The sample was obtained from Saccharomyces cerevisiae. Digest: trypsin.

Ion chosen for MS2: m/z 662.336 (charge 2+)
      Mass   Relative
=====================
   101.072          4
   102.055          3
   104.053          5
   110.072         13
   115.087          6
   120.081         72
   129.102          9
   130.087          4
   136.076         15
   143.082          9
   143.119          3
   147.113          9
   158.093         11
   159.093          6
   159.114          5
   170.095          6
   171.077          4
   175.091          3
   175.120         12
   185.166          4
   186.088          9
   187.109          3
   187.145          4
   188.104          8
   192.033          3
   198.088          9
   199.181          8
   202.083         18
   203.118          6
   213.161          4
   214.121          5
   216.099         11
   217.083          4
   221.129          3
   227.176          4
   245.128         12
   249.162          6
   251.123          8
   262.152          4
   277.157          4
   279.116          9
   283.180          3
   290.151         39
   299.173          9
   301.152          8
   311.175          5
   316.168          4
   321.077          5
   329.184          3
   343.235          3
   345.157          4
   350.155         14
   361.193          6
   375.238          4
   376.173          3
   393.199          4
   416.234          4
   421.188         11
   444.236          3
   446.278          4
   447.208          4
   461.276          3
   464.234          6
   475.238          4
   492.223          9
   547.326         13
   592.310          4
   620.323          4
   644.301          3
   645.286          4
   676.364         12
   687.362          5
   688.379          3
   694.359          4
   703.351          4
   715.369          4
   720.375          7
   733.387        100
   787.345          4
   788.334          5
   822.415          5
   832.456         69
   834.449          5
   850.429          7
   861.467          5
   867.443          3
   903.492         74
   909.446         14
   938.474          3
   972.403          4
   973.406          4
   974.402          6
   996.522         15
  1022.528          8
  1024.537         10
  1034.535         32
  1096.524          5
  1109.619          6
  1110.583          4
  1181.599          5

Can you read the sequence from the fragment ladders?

In neutral form, the 2+ precursor at m/z 662.336 has a mass of 1322.657 Da.

From the C-terminus, the y series, with water plus one proton (19.018) as its origin:
y1 175.120: +156.102 = R
y2 262.152: +87.032 = S
y3 375.238: +113.086 = L/I
y4 446.278: +71.040 = A
y5 547.326: +101.048 = T
y6 676.364: +129.038 = E
y7 733.387: +57.023 = G
y8 832.456: +99.069 = V
y9 903.492: +71.036 = A
y10 1034.535: +131.043 = M
y11 1181.599: +147.064 = F
Mass difference, last y ion to MH+: 142.07 = tentatively A + A

The b-ion series, read from the N-terminus, with a start of 1.007 (one proton):
b2 143.082: +142.075 = tentatively A + A
b3 290.151: +147.069 = F
b4 421.188: +131.037 = M

Putting the steps together: [142.075 Da]FMAVGETALSR. This is not a full sequence. L is written for L/I.

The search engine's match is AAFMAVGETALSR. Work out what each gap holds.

Gap 142.075 -> AA (142.074)
Calculated mass 1322.665 Da; observed 1322.657 Da.

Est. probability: 90%
Fragment matches:
102.055: immonium E
104.053: immonium M
115.087: a2
120.081: immonium F
143.082: b2
158.093: y1-NH3
175.120: y1
245.128: y2-NH3
251.123: internal FM-CO
262.152: y2
279.116: internal FM
290.151: b3
350.155: internal AFM
375.238: y3
393.199: a4
421.188: b4
446.278: y4
547.326: y5
676.364: y6
733.387: y7
832.456: y8
903.492: y9
1034.535: y10
1181.599: y11